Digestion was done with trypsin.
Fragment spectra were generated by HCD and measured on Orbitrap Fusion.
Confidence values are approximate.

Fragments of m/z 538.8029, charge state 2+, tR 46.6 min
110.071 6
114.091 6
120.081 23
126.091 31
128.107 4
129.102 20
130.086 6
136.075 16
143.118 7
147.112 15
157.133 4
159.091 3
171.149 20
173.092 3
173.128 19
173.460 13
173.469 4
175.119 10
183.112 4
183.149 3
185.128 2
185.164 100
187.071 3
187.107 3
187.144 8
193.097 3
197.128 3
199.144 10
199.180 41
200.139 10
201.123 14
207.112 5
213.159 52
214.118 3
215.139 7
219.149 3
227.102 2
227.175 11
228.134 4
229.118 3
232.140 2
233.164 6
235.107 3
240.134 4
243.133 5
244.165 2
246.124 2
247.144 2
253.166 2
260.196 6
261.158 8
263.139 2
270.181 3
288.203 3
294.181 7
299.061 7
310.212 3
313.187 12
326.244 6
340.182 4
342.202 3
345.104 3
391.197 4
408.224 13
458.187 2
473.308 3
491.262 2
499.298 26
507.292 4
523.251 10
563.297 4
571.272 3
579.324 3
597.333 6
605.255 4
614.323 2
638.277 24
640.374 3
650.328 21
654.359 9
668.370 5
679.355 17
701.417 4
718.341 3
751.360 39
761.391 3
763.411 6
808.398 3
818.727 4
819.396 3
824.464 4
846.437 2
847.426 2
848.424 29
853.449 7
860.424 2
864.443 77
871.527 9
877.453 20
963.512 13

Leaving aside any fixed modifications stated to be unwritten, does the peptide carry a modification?
The answer is no.

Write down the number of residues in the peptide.
9 residues.

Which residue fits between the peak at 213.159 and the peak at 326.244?
A gap of 113.085 fits leucine or isoleucine (L/I), residue mass 113.084.

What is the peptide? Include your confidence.
IVILDDNFK (firm, 99%)

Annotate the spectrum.
- 120.081: immonium F
- 129.102: y1-H2O+
- 130.086: y1-NH3+
- 147.112: y1+
- 185.164: a2+
- 213.159: b2+
- 294.181: y2+
- 326.244: b3+
- 342.202: internal ILD
- 345.104: internal DDN
- 391.197: y3-NH3+
- 408.224: y3+
- 458.187: internal LDDN
- 523.251: y4+
- 638.277: y5+
- 751.360: y6+
- 846.437: y7-H2O+
- 847.426: y7-NH3+
- 864.443: y7+
- 963.512: y8+

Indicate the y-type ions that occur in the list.
y1, y2, y3, y4, y5, y6, y7 and y8.